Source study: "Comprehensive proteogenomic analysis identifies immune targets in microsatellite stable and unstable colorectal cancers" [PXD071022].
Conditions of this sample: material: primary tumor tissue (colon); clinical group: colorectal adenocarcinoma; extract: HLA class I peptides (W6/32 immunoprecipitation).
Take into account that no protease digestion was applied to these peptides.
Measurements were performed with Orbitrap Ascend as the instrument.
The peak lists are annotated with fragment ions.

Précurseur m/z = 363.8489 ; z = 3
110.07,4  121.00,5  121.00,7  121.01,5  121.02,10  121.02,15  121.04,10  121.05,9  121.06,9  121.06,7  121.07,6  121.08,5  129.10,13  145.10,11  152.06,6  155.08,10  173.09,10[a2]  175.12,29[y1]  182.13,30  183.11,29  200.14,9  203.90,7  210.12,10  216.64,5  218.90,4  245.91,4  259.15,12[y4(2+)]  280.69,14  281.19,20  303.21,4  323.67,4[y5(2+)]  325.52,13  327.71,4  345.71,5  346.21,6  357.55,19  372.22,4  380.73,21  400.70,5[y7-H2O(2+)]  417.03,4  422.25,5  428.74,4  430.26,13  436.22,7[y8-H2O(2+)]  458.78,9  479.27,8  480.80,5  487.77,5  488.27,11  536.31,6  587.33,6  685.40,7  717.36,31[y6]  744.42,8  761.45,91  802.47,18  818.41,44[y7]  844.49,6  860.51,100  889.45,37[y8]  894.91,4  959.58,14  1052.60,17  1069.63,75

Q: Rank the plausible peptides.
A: EAATAEERGR
Assignment confidence: 98%
Other candidates: none close

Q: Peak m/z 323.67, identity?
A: mz=323.67; ion=y5(2+); description=the last 5 residues (EERGR), charge 2+

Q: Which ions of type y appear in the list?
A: y1, y4, y5, y6, y7 and y8.